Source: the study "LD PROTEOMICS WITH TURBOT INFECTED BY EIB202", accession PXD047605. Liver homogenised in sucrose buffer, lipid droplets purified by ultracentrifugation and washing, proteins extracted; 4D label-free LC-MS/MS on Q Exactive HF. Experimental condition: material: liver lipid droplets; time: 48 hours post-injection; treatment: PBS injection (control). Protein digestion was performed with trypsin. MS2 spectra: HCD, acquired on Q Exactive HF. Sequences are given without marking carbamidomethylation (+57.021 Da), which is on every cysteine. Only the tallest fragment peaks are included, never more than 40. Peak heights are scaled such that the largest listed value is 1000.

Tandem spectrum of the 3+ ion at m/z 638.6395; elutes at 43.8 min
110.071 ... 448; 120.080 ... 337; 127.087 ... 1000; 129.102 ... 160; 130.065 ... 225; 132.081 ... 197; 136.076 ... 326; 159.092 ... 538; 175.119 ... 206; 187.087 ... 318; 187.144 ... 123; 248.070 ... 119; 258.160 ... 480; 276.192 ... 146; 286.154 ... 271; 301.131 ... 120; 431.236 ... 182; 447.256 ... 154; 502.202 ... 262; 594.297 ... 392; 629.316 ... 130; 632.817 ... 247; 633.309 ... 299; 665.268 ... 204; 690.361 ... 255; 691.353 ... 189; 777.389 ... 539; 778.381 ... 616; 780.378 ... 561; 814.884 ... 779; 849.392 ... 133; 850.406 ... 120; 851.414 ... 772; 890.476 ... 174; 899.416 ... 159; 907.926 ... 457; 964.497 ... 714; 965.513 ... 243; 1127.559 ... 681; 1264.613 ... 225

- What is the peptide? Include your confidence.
  1. VWSNYHYLAWYQQR: 99%

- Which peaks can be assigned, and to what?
  814.88 y(12) 2+ | 851.41 y(6) | 964.50 y(7) | 1127.56 y(8) | 780.38 y(5) | 159.09 imm(W) | 258.16 a(2) | 907.93 y(13) 2+ | 110.07 imm(H) | 594.30 y(4) | 136.08 imm(Y) | 286.15 b(2) | 502.20 int SNYH | 632.82 y(9) 2+ | 1264.61 y(9) | 175.12 y(1) | 431.24 y(3) | 899.42 y(13)-NH3 2+ | 301.13 int YH